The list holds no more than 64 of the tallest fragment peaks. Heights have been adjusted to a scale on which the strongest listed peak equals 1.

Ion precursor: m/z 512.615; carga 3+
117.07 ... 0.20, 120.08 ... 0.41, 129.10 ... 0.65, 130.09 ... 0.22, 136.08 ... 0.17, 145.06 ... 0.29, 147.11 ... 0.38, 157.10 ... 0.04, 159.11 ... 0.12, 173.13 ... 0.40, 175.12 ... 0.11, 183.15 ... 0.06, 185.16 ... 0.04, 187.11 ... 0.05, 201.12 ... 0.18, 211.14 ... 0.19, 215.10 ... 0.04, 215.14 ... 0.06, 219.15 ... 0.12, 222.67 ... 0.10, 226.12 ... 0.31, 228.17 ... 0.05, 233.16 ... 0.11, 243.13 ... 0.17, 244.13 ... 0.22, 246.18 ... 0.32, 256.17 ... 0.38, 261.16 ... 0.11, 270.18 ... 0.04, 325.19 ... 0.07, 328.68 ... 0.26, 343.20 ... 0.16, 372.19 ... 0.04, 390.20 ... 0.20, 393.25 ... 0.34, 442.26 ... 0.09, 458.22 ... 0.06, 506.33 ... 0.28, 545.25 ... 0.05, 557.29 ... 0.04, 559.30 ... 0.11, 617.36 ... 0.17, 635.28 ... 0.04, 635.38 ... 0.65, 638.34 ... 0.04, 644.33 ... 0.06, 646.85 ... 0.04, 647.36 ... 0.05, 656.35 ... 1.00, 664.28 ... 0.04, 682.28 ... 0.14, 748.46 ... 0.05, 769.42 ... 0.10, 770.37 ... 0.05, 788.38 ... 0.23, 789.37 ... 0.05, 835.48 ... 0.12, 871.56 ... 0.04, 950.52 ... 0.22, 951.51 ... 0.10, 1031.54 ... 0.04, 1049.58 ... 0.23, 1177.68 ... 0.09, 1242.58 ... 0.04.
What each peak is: 147.11 (y1 +K); 246.18 (y2 +V); 393.25 (y3 +F); 506.33 (y4 +I); 635.38 (y5 +E); 748.46 (y6 +I); 835.48 (y7 +S); 950.52 (y8 +D); 1049.58 (y9 +V); 1177.68 (y10 +K); 646.85 (y11++ +D); 145.06 (b2 +GS); 244.13 (b3 +V); 788.38 (b8); 129.10 (y1-H2O); 130.09 (y1-NH3); 228.17 (y2-H2O); 617.36 (y5-H2O); 638.34 (y11-NH3++); 226.12 (b3-H2O); 770.37 (b8-H2O); 117.07 (a2); 159.11 (int. SV-CO); 173.13 (int. SI-CO); 187.11 (int. SV); 201.12 (int. SI); 215.10 (int. VD); 215.14 (int. IE-CO); 233.16 (int. IF-CO); 243.13 (int. IE); 261.16 (int. IF); 343.20 (int. VDK); 372.19 (int. EIF-H2O); 390.20 (int. EIF); 442.26 (int. VDKV); 458.22 (int. DKVD); 120.08 (immonium F)
Top hit: GSVDKVDSIEIFVK - very high, 99%
PTMs: none | Formula: C69H114N16O23 | Share of listed intensity explained: 68% | Cleavages seen: 12 of 13 | Protein match: W2 domain-containing protein (BJF96_g1679, A0A2J8EY37) | Protein positions: 283-296 | Taxon: Verticillium dahliae

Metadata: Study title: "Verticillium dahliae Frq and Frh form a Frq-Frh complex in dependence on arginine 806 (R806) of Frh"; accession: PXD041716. The sample was prepared from Verticillium dahliae JR2. Sample conditions: strain: JR2; material: mycelium; medium: simulated xylem medium; time: 2 days; extract: GFP pull-down eluate. Peptides were generated by digestion with trypsin. Instrument | Q Exactive HF. Multiply charged fragments may be listed at their singly charged m/z, since the data were charge-deconvoluted.